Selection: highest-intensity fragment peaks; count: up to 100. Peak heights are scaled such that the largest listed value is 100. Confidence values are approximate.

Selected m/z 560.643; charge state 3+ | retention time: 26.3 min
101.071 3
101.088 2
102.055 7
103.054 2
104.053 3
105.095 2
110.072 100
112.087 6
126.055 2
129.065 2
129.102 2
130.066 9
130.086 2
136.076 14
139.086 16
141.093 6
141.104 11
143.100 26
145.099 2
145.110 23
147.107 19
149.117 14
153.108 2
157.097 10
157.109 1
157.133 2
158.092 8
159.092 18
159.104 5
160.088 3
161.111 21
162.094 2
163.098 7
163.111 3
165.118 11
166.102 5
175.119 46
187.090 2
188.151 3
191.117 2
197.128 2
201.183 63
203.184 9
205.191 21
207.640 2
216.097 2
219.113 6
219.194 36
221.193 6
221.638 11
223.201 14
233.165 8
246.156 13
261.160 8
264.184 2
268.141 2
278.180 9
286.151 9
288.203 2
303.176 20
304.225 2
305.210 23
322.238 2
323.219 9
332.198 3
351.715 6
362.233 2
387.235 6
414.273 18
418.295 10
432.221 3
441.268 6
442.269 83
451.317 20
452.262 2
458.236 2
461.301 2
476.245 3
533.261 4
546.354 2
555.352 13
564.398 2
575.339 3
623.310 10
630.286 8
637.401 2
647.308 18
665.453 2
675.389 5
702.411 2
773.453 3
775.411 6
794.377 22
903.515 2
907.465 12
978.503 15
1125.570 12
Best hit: (itraq8)-HIFAIFNTEQR
How sure: tentative, 50%
Also possible: (itraq8)-HIFALFNTEQR, tentative, 50%
Leucine and isoleucine cannot be told apart here.
Measured neutral mass: 1678.907 Da
Peak annotations under the best match:
ion	m/z
immonium Q	101.07
immonium E	102.06
immonium H	110.07
immonium R-NH3	112.09
y1-H2O	157.11
y1-NH3	158.09
y1	175.12
FA-CO internal	191.12
NT internal	216.10
FA internal	219.11
b1(2+)	221.64
IF-CO internal	233.17
IF internal	261.16
b2(2+)	278.18
y2-NH3	286.15
y2	303.18
whole tag	305.21
IFA internal	332.20
b3(2+)	351.72
b4(2+)	387.24
a1	414.27
y3	432.22
b1	442.27
y4	533.26
b2	555.35
y5-NH3	630.29
y5	647.31
b3	702.41
b4	773.45
y6	794.38
y7	907.47
y8	978.50
y9	1125.57

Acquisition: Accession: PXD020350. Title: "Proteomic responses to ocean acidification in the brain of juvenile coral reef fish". The biological material was derived from Acanthochromis polyacanthus. Cleavage enzyme: trypsin. Instrument used: Q Exactive HF.